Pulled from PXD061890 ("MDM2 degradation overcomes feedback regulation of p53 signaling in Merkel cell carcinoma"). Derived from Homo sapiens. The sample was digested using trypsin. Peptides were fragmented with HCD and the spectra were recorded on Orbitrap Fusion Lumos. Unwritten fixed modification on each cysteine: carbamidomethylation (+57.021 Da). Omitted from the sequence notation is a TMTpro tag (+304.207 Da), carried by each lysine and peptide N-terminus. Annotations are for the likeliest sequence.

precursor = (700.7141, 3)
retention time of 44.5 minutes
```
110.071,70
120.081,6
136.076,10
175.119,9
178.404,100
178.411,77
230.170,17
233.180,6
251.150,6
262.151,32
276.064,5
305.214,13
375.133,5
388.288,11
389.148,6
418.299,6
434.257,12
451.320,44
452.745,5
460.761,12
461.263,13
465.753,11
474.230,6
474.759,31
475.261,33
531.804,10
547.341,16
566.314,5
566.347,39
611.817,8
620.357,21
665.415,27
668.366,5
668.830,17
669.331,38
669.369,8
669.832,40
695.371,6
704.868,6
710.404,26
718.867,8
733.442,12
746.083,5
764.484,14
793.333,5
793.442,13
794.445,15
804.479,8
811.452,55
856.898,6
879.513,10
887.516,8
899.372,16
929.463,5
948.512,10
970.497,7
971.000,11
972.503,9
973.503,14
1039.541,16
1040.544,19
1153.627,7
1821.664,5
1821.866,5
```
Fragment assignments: y1 +K at 451.320, y2 +D at 566.347, y3 +V at 665.415, y4 +V at 764.484, y5 +D at 879.513, y6 +C at 1039.541, b1 +E at 434.257, b2 +L at 547.341, b3 +Y at 710.404, b4 +T at 811.452, b5 +H at 948.512, b5^2 at 474.759, b8^2 +LCD at 668.830, b4-H2O at 793.442, b5-H2O^2 at 465.753, internal CDV at 375.133, internal LCD at 389.148, Imm-H at 110.071, Imm-Y at 136.076, intact tag at 305.214, b5^2 iso1 at 475.261, y6 iso1 at 1040.544
Call: ELYTHLCDVVDK (confident)
Formula: C81[13C]14H152N18[15N]4O28S
Theoretical neutral mass: 2099.1218 Da
Matched intensity: 45%
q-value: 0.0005
Order not shown by the fragments: none